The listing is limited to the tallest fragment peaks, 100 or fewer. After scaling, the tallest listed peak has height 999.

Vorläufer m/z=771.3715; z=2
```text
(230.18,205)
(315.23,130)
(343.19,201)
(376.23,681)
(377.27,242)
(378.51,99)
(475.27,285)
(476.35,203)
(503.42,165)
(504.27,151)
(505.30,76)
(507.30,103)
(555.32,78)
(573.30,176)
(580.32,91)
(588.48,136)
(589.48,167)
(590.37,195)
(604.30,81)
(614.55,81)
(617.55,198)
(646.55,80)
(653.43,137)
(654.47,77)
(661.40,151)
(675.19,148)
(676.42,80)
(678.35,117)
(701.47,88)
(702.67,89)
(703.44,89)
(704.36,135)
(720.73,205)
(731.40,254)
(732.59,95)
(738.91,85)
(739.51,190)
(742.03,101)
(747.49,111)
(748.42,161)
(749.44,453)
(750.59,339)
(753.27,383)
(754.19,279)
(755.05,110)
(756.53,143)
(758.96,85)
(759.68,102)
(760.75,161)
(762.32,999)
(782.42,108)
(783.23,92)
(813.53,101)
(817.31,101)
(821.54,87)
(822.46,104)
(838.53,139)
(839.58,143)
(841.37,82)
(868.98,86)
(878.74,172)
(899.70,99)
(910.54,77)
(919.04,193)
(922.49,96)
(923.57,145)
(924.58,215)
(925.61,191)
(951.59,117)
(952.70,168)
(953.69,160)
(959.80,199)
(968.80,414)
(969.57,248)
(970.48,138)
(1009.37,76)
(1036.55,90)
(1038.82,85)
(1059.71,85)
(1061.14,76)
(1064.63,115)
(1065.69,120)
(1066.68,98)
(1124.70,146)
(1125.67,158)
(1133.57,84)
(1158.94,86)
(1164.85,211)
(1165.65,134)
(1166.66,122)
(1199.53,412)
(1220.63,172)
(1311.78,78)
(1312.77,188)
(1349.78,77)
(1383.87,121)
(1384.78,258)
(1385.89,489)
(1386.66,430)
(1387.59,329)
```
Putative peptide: [+229.1629]-LTEFTC[+45.9877]YSFR - firm
Mass error: +1.8 ppm | Explained intensity: 15% | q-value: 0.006 | Measured neutral mass: 1540.728 Da | Order taken from the database: T2-E3, C6-Y7, F9-R10
Fragment ions: a(1) at 315.23, b(1) at 343.19, b(3) at 573.30, y(5)-NH3 at 704.36, precursor-H2O++ at 762.32, b(5) at 821.54, y(6) at 822.46, b(7) at 1133.57, y(9) at 1199.53, b(8) at 1220.63, b(9)-H2O at 1349.78

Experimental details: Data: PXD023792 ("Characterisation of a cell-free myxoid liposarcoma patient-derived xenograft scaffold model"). The biological material was derived from Homo sapiens. Sample details: material: decellularised tumour scaffold; clinical group: myxoid liposarcoma. Enzymatic digestion was performed using trypsin. Instrument: Orbitrap Fusion; fragmentation: CID. Fragments were measured at unit resolution, so match them within 0.5 m/z.